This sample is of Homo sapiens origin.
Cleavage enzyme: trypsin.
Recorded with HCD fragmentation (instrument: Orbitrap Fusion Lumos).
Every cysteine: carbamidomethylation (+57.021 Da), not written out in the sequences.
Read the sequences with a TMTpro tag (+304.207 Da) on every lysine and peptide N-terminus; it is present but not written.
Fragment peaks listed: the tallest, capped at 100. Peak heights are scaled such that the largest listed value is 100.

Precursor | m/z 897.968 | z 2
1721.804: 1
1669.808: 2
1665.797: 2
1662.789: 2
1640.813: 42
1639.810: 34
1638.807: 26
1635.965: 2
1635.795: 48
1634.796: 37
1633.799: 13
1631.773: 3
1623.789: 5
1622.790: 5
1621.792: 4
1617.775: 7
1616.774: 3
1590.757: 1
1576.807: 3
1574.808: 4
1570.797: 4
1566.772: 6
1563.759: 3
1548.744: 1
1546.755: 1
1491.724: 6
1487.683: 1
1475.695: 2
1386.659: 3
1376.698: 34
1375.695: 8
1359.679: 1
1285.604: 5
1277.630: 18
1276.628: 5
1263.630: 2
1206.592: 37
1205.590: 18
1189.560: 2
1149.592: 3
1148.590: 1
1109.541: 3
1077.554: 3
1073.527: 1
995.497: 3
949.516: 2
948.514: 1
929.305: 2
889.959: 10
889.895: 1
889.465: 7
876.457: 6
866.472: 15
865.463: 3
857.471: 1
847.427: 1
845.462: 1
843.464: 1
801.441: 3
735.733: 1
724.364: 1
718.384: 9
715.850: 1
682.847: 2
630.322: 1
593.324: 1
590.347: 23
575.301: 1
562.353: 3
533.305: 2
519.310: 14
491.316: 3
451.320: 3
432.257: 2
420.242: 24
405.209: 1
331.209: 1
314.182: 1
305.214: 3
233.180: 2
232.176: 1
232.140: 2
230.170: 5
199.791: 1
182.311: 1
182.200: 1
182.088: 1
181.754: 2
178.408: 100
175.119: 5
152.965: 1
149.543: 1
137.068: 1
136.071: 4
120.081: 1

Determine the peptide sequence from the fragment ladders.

Neutral precursor mass: 1793.921 Da, from m/z 897.968 at charge 2+.

From the C-terminus, the y series, with water plus one proton (19.018) as its origin:
y1 175.119: +156.101 = R
y2 232.140: +57.021 = G
y3 331.209: +99.069 = V
y4 432.257: +101.048 = T
y5 533.305: +101.048 = T
y7 718.384: +185.079 = a gap that may be A + N, or G + Q (this step gives no order)
y8 847.427: +129.043 = E
y? 1205.590: +358.163 = residues not identified by this step
y? 1276.628: +71.038 = A
y? 1375.695: +99.067 = V
Subtract the last y ion from the whole peptide (MH+): 419.23 = D with the terminal +304.21

b ions: N-terminus first, starting mass one proton (1.007):
b1 420.242: +419.235 = D with the terminal +304.21
b2 519.310: +99.068 = V
b3 590.347: +71.037 = A
b5 801.441: +211.094 = a gap that may be N + P (this step gives no order)
b6 948.514: +147.073 = F
b7 1077.554: +129.040 = E
b8 1148.590: +71.036 = A

Given the precursor mass, the b ion at 1148.590 and the y ion at 533.305 break bonds that are 114.04 apart: N

That gives DVA<211.094>FEANTTVGR; these steps do not settle the rest.

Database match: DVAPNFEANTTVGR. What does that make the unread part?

211.094 Da is PN, whose residues add up to 211.096.
The whole peptide comes to 1793.923 Da, against 1793.921 measured.

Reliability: almost certain
Fragment matches: 175.119 = y(1), 232.140 = y(2), 331.209 = y(3), 432.257 = y(4), 533.305 = y(5), 718.384 = y(7), 847.427 = y(8), 1205.590 = y(11), 1276.628 = y(12), 1375.695 = y(13), 420.242 = b(1), 519.310 = b(2), 590.347 = b(3), 801.441 = b(5), 948.514 = b(6), 1077.554 = b(7), 1148.590 = b(8), 314.182 = y(3)-NH3, 630.322 = y(6)-NH3, 491.316 = a(2), 562.353 = a(3), 120.081 = imm(F), 305.214 = cleaved tag